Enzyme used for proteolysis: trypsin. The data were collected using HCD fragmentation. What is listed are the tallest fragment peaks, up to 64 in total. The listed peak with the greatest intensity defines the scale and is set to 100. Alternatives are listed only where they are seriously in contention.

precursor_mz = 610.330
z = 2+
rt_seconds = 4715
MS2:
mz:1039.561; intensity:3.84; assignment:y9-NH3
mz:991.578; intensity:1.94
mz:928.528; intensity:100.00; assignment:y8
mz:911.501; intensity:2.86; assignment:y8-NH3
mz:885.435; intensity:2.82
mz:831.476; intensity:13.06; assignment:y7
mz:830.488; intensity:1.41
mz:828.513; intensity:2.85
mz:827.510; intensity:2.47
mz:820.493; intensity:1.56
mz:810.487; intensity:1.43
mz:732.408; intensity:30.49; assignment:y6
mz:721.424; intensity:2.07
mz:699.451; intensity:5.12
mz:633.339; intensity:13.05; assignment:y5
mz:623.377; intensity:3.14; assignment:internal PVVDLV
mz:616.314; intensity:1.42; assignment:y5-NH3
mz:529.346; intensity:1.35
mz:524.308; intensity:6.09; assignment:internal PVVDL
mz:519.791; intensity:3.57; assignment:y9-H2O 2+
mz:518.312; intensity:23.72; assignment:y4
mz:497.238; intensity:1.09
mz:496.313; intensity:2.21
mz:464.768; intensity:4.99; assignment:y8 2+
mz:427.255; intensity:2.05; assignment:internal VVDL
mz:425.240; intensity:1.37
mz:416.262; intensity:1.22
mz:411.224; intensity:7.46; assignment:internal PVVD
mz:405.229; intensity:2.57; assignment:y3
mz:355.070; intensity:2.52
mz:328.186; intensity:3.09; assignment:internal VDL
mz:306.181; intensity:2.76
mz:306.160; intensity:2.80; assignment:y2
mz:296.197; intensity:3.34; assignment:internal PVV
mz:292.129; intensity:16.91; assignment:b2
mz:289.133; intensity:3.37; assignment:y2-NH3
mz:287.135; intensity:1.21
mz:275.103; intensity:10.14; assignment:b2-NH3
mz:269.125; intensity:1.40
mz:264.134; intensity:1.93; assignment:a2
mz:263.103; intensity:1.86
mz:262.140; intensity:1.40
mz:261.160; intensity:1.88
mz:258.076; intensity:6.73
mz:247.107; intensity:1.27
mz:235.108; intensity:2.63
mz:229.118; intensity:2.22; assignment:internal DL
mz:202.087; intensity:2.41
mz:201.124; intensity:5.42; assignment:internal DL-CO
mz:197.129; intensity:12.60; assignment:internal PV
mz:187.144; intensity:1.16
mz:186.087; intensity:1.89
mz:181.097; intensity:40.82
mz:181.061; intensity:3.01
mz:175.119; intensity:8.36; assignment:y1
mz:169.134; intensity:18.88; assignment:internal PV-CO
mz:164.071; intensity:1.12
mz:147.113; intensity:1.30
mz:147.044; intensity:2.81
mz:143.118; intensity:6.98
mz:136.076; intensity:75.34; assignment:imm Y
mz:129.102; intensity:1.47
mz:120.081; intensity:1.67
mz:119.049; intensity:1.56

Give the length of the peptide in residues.
The peptide has 10 residues.

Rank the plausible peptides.
YQPVVDLVMR - confident

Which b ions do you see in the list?
b2.

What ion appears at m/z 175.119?
The signal at m/z 175.119 is annotated y1: the last residue (R), charge 1+.